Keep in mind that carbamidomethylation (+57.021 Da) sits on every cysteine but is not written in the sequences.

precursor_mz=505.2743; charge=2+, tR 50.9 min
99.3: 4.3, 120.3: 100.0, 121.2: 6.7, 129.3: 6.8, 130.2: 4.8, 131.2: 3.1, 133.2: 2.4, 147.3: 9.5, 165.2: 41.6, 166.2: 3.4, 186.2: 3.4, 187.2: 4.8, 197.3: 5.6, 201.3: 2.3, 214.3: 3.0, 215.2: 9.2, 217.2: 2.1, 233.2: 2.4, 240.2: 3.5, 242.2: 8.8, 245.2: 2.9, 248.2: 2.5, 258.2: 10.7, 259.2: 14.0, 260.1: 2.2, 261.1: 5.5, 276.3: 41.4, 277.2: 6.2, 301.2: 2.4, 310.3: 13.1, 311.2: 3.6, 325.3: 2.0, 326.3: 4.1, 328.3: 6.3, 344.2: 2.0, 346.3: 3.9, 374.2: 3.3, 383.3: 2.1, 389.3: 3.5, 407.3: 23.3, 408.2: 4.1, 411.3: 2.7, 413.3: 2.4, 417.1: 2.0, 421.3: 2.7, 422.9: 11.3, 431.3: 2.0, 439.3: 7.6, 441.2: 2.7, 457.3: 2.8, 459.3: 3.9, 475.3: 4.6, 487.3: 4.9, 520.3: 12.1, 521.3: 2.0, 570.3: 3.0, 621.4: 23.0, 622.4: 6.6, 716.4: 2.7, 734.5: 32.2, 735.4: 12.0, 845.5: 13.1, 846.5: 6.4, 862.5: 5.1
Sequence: FQITLMEK
Confidence in the match: high, 99%
PTMs: none; Formula: C46H76N10O13S; Theoretical neutral mass: 1008.5314 Da; Mass error: +2.6 ppm; Bonds covered: 7 of 7; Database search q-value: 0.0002; From protein: Uncharacterized protein (Tb10.26.0630, Q389K6); Protein's organism: Trypanosoma brucei; Stretches of unproven order: none
Ion assignments:
y2+: 276.3
y6+: 734.5
y3+: 407.3
y5+: 621.4
b2-NH3+: 259.2
b7-H2O+: 845.5
y4+: 520.3
y6+ 13C: 735.4
y7-H2O++: 422.9
b2-H2O+ or y2-H2O+: 258.2
y1+: 147.3
y1-H2O+: 129.3
y5+ 13C: 622.4
y7+: 862.5
y3+ 13C: 408.2
a2+: 248.2
y4+ 13C: 521.3

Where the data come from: The sample derives from Trypanosoma brucei. Sample details: strain: procyclic form 29-13; material: mitochondrial extract; extract: streptavidin pulldown of biotinylated proteins; genotype: RESC6-TurboID, RESC14 RNAi. The peptides result from digestion with trypsin. Precursors were fragmented using HCD; instrument: Orbitrap Fusion Lumos. Fragment m/z values are accurate only to about 0.5.